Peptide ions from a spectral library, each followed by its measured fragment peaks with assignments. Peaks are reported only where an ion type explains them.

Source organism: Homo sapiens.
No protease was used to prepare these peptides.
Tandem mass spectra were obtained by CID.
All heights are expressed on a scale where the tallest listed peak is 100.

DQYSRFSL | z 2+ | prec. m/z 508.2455
884.385 (23%) (b7) | 797.350 (23%) (b6) | 772.396 (100%) (y6) | 650.283 (15%) (b5) | 609.339 (48%) (y5) | 499.728 (52%) (p-NH3 2+) |
499.240 (51%) (p-H2O 2+) | 442.701 (56%) (b7 2+) | 433.691 (9%) (b7-H2O 2+) | 407.153 (19%) (b3) | 244.092 (41%) (b2) | 219.130 (18%) (y2)
Probability: 98%

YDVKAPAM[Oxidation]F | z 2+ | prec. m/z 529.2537
892.424 (29%) (b8) | 779.413 (45%) (y7) | 680.341 (32%) (y6) | 577.296 (19%) (b5) | 552.245 (8%) (y5) | 520.748 (17%) (p-NH3 2+) |
520.253 (35%) (p-H2O 2+) | 506.253 (18%) (b4) | 497.257 (44%) (p-CH4SO 2+) | 481.208 (24%) (y4) | 446.716 (100%) (b8 2+) | 378.162 (17%) (b3) |
313.122 (11%) (y2) | 279.097 (43%) (b2)
Probability: 99%

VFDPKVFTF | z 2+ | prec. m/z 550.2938
934.507 (22%) (b8) | 853.447 (100%) (y7) | 833.455 (9%) (b7) | 738.419 (66%) (y6) | 686.382 (6%) (b6) | 541.287 (26%) (p-H2O 2+) |
500.758 (6%) (y8 2+) | 468.251 (5%) (b8 2+ M+1) | 467.753 (5%) (b8 2+) | 427.220 (4%) (y7 2+) | 414.198 (3%) (y3) | 362.171 (42%) (b3) |
267.132 (8%) (y2) | 247.145 (28%) (b2) | 219.146 (33%) (a2)
Probability: 99%